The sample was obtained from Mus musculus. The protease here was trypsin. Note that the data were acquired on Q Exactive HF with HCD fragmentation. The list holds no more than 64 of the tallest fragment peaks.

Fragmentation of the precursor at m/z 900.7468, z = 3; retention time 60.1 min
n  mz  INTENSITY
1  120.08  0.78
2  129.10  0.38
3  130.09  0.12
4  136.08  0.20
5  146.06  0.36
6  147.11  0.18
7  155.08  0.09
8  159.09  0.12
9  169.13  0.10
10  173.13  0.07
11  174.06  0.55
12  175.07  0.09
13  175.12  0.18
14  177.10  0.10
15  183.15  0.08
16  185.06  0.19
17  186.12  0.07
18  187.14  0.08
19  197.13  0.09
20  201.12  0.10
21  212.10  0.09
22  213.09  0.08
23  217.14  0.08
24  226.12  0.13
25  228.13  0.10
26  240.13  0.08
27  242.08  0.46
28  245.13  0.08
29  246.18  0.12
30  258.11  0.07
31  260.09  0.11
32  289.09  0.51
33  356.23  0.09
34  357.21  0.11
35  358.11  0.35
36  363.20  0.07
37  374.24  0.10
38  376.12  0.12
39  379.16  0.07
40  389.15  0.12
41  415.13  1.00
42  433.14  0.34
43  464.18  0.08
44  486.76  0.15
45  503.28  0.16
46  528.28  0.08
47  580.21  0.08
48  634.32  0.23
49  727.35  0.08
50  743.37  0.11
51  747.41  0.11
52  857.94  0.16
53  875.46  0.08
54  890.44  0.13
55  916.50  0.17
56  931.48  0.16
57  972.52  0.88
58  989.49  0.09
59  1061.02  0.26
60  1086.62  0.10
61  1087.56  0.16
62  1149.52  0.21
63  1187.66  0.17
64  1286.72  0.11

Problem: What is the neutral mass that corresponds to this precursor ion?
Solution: Neutral mass: 2699.219 Da; formula: (m/z − 1.00728) × 3.

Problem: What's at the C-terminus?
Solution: Lysine, written K.

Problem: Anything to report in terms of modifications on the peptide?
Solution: Yes, it bears acetylation on the N-terminus.

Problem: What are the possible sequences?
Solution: (ac)-MDSGFGSDFGGTGGGKLDPGAIMEQVK
Match confidence: confident, 99%

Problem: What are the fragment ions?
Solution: y1 at 147.11 | y2 at 246.18 | y3 at 374.24 | y4 at 503.28 | y5 at 634.32 | y6 at 747.41 | y8 at 875.46 | y9 at 972.52 | y9(2+) at 486.76 | y18(2+) at 857.94 | y19(2+) at 931.48 | y22(2+) at 1061.02 | b1 at 174.06 | b2 at 289.09 | b3 at 376.12 | b4 at 433.14 | b5 at 580.21 | y1-H2O at 129.10 | y1-NH3 at 130.09 | y3-H2O at 356.23 | y3-NH3 at 357.21 | b3-H2O at 358.11 | b4-H2O at 415.13 | a1 at 146.06 | int. PG at 155.08 | int. GK at 186.12 | int. DP at 213.09 | int. IM-CO at 217.14 | int. PGA at 226.12 | int. QV at 228.13 | int. DSG-H2O at 242.08 | int. IM at 245.13 | int. EQ at 258.11 | int. DSG at 260.09 | int. MEQ at 389.15 | immonium F at 120.08

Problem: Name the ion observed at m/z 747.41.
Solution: That's y6 at m/z 747.41, in other words the last 6 residues (IMEQVK), charge 1+.

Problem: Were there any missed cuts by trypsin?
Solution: Yes, 1: after K16.